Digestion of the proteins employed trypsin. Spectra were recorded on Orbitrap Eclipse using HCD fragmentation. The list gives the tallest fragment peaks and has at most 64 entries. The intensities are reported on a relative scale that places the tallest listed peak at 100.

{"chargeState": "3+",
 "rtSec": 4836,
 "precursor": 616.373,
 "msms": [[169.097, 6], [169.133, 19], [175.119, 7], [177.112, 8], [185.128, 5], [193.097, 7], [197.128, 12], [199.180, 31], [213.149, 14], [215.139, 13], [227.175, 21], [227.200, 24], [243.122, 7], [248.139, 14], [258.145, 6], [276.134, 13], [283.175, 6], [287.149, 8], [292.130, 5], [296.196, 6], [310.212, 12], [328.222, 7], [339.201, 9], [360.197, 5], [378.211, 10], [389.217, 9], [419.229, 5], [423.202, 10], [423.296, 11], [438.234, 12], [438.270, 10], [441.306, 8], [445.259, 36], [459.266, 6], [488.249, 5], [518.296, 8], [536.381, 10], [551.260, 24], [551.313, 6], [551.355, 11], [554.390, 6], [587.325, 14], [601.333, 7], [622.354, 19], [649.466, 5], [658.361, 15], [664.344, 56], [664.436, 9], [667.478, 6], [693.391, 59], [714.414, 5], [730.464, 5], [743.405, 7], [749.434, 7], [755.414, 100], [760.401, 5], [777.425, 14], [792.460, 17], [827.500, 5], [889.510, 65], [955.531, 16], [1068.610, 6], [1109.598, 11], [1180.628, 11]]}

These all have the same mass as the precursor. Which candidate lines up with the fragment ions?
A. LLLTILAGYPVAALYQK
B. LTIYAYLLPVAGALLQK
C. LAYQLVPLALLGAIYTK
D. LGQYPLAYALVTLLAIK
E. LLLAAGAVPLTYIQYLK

A, that is, LLLTILAGYPVAALYQK. Per candidate, the matched b and y ions number 13 for A, 2 for B, 1 for C, 1 for D and 2 for E.

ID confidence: 98%
Fragment ions: 199.180 (a2), 227.175 (b2), 258.145 (y2-NH3), 292.130 (AGY internal), 310.212 (LLT-H2O internal), 328.222 (LLT internal), 339.201 (PVAA internal), 419.229 (AALY internal), 423.296 (b4-H2O), 438.234 (y3), 441.306 (b4), 445.259 (y8 2+), 536.381 (b5-H2O), 551.313 (y4), 554.390 (b5), 622.354 (y5), 649.466 (b6-H2O), 667.478 (b6), 693.391 (y6), 792.460 (y7), 889.510 (y8), 1109.598 (y10), 1180.628 (y11)